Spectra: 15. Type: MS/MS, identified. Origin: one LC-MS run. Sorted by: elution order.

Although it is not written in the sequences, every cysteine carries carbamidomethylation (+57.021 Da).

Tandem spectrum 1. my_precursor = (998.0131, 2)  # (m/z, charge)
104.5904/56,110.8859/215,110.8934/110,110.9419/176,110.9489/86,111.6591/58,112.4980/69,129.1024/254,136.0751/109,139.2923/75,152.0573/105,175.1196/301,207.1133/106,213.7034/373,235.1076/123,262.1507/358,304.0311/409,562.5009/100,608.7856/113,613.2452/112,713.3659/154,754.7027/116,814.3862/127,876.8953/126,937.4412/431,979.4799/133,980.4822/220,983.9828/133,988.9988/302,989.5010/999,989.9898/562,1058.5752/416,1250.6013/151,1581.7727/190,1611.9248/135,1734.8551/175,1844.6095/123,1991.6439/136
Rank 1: RKEGYSTDEALILAGESR [0.90]
Ion assignments:
175.12: y1
262.15: y2
1058.58: y10
1581.77: y15
937.44: b8
1250.60: b11
989.00: p-H2O++
989.50: p-NH3++
136.08: immonium Y

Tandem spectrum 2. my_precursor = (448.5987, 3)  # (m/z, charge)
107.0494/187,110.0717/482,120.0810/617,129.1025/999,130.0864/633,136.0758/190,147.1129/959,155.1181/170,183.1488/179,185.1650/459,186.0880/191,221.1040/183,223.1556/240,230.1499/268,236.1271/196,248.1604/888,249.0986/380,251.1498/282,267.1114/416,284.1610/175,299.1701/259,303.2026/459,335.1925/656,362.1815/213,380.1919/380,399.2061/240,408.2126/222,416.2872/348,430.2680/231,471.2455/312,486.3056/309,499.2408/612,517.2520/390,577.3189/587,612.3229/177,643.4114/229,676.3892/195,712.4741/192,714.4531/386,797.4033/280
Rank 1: EHIHIANLLGVK [0.99]
Ion assignments:
147.11: y1
303.20: y3
416.29: y4
643.41: y6
714.45: y7
267.11: b2
380.19: b3
517.25: b4
408.21: b7++
129.10: y1-H2O
130.09: y1-NH3
249.10: b2-H2O
362.18: b3-H2O
499.24: b4-H2O
612.32: b5-H2O
797.40: b7-H2O
399.21: b7-H2O++
186.09: internal AN
223.16: internal HI-CO
251.15: internal HI
299.17: internal IAN
110.07: immonium H

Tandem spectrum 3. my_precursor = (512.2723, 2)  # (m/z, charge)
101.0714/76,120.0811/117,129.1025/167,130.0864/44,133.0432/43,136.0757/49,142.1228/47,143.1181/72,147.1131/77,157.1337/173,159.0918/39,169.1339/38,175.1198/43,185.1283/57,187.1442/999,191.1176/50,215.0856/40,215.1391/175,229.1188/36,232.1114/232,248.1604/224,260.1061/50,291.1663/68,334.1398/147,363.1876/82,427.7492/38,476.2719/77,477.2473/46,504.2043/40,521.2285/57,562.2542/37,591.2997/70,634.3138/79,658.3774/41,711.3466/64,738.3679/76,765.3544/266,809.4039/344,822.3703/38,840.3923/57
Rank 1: TIAFDLDTK [0.99]
Ion assignments:
147.11: y1
248.16: y2
363.19: y3
476.27: y4
591.30: y5
738.37: y6
809.40: y7
215.14: b2
129.10: y1-H2O
130.09: y1-NH3
187.14: a2
157.13: internal IA-CO
185.13: internal IA
229.12: internal DL
334.14: internal AFD
120.08: immonium F

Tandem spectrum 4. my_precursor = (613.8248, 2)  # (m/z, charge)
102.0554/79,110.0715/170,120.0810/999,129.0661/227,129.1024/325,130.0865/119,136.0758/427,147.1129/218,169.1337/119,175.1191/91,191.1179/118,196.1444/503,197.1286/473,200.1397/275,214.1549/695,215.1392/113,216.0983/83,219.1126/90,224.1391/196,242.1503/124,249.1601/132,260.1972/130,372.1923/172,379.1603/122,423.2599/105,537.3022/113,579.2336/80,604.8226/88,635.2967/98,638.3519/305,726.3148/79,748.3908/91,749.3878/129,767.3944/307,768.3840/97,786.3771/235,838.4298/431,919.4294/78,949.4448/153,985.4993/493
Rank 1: QIFAETNYLK [0.99]
Ion assignments:
147.11: y1
260.20: y2
423.26: y3
537.30: y4
638.35: y5
767.39: y6
838.43: y7
985.50: y8
242.15: b2
129.10: y1-H2O
130.09: y1-NH3
749.39: y6-H2O
224.14: b2-H2O
372.19: b3-NH3
786.38: b7-H2O
949.44: b8-H2O
214.15: a2
604.82: p-H2O++
191.12: internal FA-CO
216.10: internal TN
219.11: internal FA
379.16: internal TNY
102.06: immonium E
120.08: immonium F
136.08: immonium Y

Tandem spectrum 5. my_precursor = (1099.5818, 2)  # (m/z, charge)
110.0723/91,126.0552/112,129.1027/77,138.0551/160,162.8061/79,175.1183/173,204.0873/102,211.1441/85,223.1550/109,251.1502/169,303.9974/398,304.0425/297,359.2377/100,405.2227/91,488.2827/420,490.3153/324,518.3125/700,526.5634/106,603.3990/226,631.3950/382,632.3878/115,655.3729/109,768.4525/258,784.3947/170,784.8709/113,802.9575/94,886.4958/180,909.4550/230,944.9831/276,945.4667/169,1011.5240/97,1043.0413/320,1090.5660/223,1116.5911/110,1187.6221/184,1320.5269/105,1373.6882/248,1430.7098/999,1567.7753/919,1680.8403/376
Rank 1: IPVAHLHGGEATEGLIDEAIR [0.99]
Ion assignments:
175.12: y1
359.24: y3
488.28: y4
886.50: y8
1116.59: y10
1187.62: y11
1373.69: y13
1430.71: y14
1567.78: y15
784.39: y15++
1680.84: y16
909.46: y17++
944.98: y18++
1043.04: y20++
211.14: b2
518.31: b5
631.40: b6
768.45: b7
1011.52: b10
490.32: a5
603.40: a6
1090.57: p-H2O++
223.16: internal HL-CO
251.15: internal HL
405.22: internal PVAH
110.07: immonium H

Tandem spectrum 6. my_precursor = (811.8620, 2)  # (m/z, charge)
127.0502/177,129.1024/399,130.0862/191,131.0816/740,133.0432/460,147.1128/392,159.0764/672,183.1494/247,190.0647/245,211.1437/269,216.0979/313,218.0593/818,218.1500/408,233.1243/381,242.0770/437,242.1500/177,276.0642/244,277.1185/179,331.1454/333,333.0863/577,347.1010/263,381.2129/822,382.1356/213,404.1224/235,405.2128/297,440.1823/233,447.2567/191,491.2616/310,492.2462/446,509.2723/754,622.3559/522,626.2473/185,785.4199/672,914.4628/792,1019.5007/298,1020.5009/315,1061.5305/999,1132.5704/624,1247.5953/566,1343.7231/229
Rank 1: SAGCDAFEYIQYAK [0.99]
Ion assignments:
147.11: y1
218.15: y2
381.21: y3
509.27: y4
622.36: y5
785.42: y6
914.46: y7
1061.53: y8
1132.57: y9
1247.60: y10
159.08: b2
216.10: b3
129.10: y1-H2O
130.09: y1-NH3
491.26: y4-H2O
492.25: y4-NH3
131.08: a2
190.06: internal GC-CO
218.06: internal GC
242.15: internal IQ
276.06: internal CD
277.12: internal FE
333.09: internal GCD
347.10: internal CDA
404.12: internal AGCD
405.21: internal YIQ
440.18: internal FEY
133.04: immonium C(cam)

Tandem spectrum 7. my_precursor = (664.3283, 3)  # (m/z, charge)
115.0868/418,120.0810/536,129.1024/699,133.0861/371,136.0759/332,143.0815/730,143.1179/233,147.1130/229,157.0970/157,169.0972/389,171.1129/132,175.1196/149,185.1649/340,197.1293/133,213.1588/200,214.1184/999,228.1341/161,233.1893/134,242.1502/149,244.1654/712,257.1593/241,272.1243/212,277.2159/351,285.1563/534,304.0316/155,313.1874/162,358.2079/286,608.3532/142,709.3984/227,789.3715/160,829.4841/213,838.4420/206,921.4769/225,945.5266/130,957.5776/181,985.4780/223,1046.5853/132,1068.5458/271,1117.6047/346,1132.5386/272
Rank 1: AAAAVGVDGFFM(ox)ETHLNPK [0.99]
Ion assignments:
147.11: y1
244.17: y2
358.21: y3
608.35: y5
709.40: y6
838.44: y7
985.48: y8
1132.54: y9
143.08: b2
214.12: b3
285.16: b4
129.10: y1-H2O
921.48: y8-CH4SO
1068.55: y9-CH4SO
115.09: a2
257.16: a4
143.12: internal AV-CO
157.10: internal VG
171.11: internal AV
228.13: internal LN
242.15: internal AAV
272.12: internal GVD
313.19: internal AAAV
120.08: immonium F

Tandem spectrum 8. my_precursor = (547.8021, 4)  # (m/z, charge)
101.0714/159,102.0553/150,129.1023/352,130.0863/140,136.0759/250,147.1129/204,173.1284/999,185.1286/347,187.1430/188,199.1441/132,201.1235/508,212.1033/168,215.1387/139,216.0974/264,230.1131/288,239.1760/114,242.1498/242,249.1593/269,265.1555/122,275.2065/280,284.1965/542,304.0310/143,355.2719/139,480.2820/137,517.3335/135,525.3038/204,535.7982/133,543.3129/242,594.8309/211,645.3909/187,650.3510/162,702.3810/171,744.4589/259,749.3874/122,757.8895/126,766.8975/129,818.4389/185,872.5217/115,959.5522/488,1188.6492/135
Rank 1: SLIQTLESQTQSQVQEIKK [0.99]
Ion assignments:
147.11: y1
275.21: y2
517.33: y4
645.39: y5
744.46: y6
872.52: y7
959.55: y8
480.28: y8++
1188.65: y10
594.83: y10++
702.38: y12++
766.90: y13++
201.12: b2
543.31: b5
129.10: y1-H2O
130.09: y1-NH3
535.80: y9-NH3++
650.35: y11-NH3++
757.89: y13-H2O++
525.30: b5-H2O
173.13: a2
187.14: internal TL-CO
212.10: internal QT-H2O
215.14: internal TL
216.10: internal SQ
230.11: internal QT
242.15: internal IQ
101.07: immonium Q
102.06: immonium E

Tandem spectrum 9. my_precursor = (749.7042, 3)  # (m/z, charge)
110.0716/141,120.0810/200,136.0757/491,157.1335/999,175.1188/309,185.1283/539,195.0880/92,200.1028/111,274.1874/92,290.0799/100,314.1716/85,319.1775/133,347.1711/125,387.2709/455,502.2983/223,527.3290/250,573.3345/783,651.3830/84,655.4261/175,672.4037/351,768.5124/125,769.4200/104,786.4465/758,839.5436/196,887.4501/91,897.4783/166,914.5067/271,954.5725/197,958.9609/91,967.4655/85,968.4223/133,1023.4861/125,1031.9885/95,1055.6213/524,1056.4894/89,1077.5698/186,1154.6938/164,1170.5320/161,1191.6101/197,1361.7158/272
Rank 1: ALECFAGHGLNYQNVADIVR [0.99]
Ion assignments:
175.12: y1
274.19: y2
387.27: y3
502.30: y4
573.33: y5
672.40: y6
786.45: y7
914.51: y8
1077.57: y9
1191.61: y10
1361.72: y12
887.45: y16++
967.47: y17++
1031.99: y18++
185.13: b2
314.17: b3
1056.49: b10
1170.53: b11
769.42: y7-NH3
897.48: y8-NH3
958.96: y17-NH3++
1023.49: y18-NH3++
157.13: a2
195.09: internal GH
290.08: internal EC
110.07: immonium H
120.08: immonium F
136.08: immonium Y

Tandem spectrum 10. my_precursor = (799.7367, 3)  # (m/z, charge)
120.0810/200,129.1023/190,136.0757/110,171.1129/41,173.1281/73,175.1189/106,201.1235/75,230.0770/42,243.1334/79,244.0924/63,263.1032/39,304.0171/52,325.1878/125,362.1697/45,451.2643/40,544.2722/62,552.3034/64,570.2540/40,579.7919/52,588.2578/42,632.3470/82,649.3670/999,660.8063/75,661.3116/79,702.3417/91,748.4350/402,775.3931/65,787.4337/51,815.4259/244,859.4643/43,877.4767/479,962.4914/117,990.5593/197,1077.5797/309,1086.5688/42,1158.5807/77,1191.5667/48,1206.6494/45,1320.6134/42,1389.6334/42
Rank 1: KVSGGDTGLFDNESLEVPTYLR [0.99]
Ion assignments:
175.12: y1
451.26: y3
649.37: y5
325.19: y5++
748.44: y6
877.48: y7
990.56: y8
1077.58: y9
1206.65: y10
544.27: b6
702.34: b8
815.43: b9
962.49: b10
1191.57: b12
1320.61: b13
660.81: b13++
632.35: y5-NH3
859.46: y7-H2O
1389.63: b14-H2O
787.43: a9
171.11: internal GL
173.13: internal SL-CO
201.12: internal SL
230.08: internal DN
243.13: internal LE
244.09: internal NE
263.10: internal FD
362.17: internal PTY
120.08: immonium F
136.08: immonium Y
661.31: b13++ isotope

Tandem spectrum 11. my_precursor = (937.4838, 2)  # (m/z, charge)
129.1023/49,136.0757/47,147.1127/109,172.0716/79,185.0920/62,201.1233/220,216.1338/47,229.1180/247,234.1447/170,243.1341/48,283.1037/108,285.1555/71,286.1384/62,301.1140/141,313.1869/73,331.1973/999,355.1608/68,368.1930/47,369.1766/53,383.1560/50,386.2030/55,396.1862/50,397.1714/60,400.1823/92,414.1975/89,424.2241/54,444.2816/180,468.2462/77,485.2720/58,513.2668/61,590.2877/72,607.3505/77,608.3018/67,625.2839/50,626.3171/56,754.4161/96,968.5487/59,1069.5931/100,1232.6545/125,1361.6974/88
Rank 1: VEGNLEYTTLFYIPSK [0.99]
Ion assignments:
147.11: y1
234.14: y2
331.20: y3
444.28: y4
607.35: y5
754.42: y6
968.55: y8
1069.59: y9
1232.65: y10
1361.70: y11
229.12: b2
286.14: b3
400.18: b4
513.27: b5
129.10: y1-H2O
216.13: y2-H2O
313.19: y3-H2O
383.16: b4-NH3
625.28: b6-NH3
201.12: a2
485.27: a5
172.07: internal GN
185.09: internal PS
243.13: internal LE
283.10: internal EGN-H2O
285.16: internal GNL
301.11: internal EGN
414.20: internal EGNL
424.22: internal LFY
136.08: immonium Y

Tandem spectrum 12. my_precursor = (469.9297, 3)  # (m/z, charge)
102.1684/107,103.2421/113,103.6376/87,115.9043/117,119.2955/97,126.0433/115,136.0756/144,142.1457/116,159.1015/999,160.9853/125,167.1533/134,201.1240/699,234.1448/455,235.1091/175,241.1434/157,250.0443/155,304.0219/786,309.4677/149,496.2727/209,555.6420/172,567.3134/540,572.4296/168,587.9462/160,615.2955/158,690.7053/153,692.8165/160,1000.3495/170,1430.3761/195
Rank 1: DLVTGELIAYVSK [0.90]
Ion assignments:
234.14: y2
496.27: y4
567.31: y5
615.30: b6
201.12: a2
136.08: immonium Y

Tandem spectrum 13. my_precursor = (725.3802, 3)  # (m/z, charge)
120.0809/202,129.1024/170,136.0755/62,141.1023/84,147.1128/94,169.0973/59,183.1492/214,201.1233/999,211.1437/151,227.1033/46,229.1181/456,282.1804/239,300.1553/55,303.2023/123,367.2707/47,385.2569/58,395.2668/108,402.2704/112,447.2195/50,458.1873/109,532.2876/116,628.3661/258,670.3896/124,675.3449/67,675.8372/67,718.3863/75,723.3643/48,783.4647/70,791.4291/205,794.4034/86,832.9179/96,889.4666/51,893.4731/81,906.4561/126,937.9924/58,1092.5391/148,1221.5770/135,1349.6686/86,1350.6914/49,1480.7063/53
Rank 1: DIAPLALMKEWDYPEVGVK [0.99]
Ion assignments:
147.11: y1
303.20: y3
402.27: y4
628.37: y6
791.43: y7
906.46: y8
1092.54: y9
1221.58: y10
1349.67: y11
675.34: y11++
1480.71: y12
832.92: y14++
889.47: y15++
937.99: y16++
229.12: b2
300.16: b3
129.10: y1-H2O
201.12: a2
141.10: internal AP-CO
169.10: internal AP
183.15: internal PL-CO
211.14: internal PL
227.10: internal PE
282.18: internal IAP
395.27: internal IAPL
136.08: immonium Y

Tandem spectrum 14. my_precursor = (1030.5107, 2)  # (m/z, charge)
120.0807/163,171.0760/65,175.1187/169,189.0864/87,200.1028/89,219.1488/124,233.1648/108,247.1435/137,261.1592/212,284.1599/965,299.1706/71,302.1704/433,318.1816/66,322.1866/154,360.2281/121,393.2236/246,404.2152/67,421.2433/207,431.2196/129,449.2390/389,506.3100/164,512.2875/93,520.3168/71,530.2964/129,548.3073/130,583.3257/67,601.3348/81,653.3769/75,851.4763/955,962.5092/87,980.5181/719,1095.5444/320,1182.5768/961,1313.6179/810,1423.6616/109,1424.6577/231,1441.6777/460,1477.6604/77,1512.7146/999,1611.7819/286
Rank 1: STLFVAQMSDEPTFLAFR [0.99]
Ion assignments:
175.12: y1
322.19: y2
393.22: y3
506.31: y4
653.38: y5
851.48: y7
980.52: y8
1095.54: y9
1182.58: y10
1313.62: y11
1441.68: y12
1512.71: y13
1611.78: y14
189.09: b2
302.17: b3
449.24: b4
548.31: b5
962.51: y8-H2O
1423.66: y12-H2O
1424.66: y12-NH3
171.08: b2-H2O
284.16: b3-H2O
530.30: b5-H2O
601.33: b6-H2O
421.24: a4
200.10: internal AQ
219.15: internal FV-CO
233.16: internal LF-CO
247.14: internal FV
261.16: internal LF
299.17: internal VAQ
318.18: internal FVA
360.23: internal LFV
120.08: immonium F

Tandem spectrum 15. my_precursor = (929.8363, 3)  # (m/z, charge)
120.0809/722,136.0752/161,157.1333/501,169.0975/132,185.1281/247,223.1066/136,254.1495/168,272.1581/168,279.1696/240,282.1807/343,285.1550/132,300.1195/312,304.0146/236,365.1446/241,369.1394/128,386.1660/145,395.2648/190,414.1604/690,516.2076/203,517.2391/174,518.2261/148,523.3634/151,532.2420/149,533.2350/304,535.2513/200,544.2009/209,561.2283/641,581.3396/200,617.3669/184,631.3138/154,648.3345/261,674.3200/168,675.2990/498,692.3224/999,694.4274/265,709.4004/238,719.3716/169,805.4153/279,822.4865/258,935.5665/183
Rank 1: AISYNVAIDTLLQGNKPAIIPSDNFL [0.90]
Ion assignments:
279.17: y2
692.32: y6
805.42: y7
185.13: b2
272.16: b3
648.33: b6
719.37: b7
675.30: y6-NH3
254.15: b3-H2O
532.24: b5-NH3
631.31: b6-NH3
157.13: a2
169.10: internal PA
282.18: internal PAI
285.16: internal NVA
300.12: internal PSD
365.14: internal SYN
395.26: internal PAII
414.16: internal PSDN
561.23: internal PSDNF
120.08: immonium F
136.08: immonium Y

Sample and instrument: The analysed material came from Helicobacter cinaedi CCUG 18818 = ATCC BAA-847. Experimental condition: strain: ATCC BAA-847. The proteins had been digested by trypsin. The measurements were made on Q Exactive HF.